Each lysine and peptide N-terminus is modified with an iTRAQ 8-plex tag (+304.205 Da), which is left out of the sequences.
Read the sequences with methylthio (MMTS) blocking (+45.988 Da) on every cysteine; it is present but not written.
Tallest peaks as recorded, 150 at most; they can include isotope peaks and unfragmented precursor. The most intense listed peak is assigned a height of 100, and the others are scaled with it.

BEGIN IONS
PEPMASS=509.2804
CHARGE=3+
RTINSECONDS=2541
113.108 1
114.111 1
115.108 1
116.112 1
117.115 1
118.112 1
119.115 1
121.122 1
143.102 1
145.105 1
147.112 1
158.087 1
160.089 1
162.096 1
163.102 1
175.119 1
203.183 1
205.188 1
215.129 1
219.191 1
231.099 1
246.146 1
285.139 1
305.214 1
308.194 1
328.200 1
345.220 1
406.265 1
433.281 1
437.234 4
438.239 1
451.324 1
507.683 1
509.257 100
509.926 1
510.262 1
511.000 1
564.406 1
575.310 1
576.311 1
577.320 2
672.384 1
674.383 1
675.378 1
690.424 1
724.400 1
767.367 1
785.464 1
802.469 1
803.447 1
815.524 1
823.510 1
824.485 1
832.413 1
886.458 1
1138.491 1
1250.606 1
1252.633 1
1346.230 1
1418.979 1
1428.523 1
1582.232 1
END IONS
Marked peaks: 175.12 y1 +R, 345.22 y3 +LG, 575.31 y5 +TE, 674.38 y6 +V, 406.27 b1 +T, 577.32 b3 +GN, 724.40 b4 +F, 328.20 y3-NH3, 305.21 intact tag, 113.11 reporter ion, 114.11 reporter ion, 115.11 reporter ion, 116.11 reporter ion, 117.12 reporter ion, 118.11 reporter ion, 119.12 reporter ion, 121.12 reporter ion, 576.31 y5 isotope
Proposed sequence: TGNFQVTELGR, 0.99
Modifications: only the fixed ones | Formula: C59[13C]7H108N19[15N]O21 | Calculated monoisotopic mass: 1524.8203 Da | Explained intensity: 7% | Cleavages seen: 7 of 10 | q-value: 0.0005 | Protein match: U5 small nuclear ribonucleoprotein 200 kDa helicase (SNRNP200, O75643) | Species: Homo sapiens

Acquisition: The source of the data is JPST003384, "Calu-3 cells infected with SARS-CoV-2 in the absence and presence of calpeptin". Material from Homo sapiens was analysed. Sample details: strain: Calu-3; material: cells. Proteolytic enzyme: trypsin. Source instrument: TripleTOF 5600.